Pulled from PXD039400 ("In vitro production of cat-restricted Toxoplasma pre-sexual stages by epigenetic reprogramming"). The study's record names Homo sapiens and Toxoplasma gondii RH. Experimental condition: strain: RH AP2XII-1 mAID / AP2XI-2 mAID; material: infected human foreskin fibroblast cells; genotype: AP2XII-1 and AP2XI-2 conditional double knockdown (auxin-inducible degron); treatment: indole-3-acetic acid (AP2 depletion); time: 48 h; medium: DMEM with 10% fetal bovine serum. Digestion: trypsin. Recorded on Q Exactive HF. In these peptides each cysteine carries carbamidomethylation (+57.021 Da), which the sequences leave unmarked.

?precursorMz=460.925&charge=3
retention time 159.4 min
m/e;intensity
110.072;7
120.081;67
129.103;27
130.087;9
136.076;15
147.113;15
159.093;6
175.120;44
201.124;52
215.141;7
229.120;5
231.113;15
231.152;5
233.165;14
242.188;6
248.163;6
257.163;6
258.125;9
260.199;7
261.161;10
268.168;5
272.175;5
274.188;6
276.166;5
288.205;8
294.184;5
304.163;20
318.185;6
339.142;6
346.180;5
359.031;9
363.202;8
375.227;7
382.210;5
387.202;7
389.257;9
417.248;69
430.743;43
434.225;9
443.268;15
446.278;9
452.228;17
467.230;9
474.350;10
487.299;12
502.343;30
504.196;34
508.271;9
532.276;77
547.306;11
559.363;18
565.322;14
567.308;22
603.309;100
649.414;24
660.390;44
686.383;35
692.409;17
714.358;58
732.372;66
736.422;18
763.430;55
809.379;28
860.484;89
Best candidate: KIFIFEADLER
Certainty: very high, 99%
Share of listed intensity explained: 33%; Source protein: Putative C2H2 type zinc-finger protein (BN1205_074600, B6KBH5); Protein positions: 223-233; Protein's organism: Toxoplasma gondii; Precursor neutral mass: 1379.753 Da; Order not fixed by the main ion series: K1-I2
Peak labels:
imm F: 120.081
y1: 175.120
b2: 242.188
y4-NH3 2+: 258.125
y2: 304.163
b3: 389.257
y3: 417.248
a4: 474.350
b4: 502.343
y4: 532.276
y5: 603.309
b5: 649.414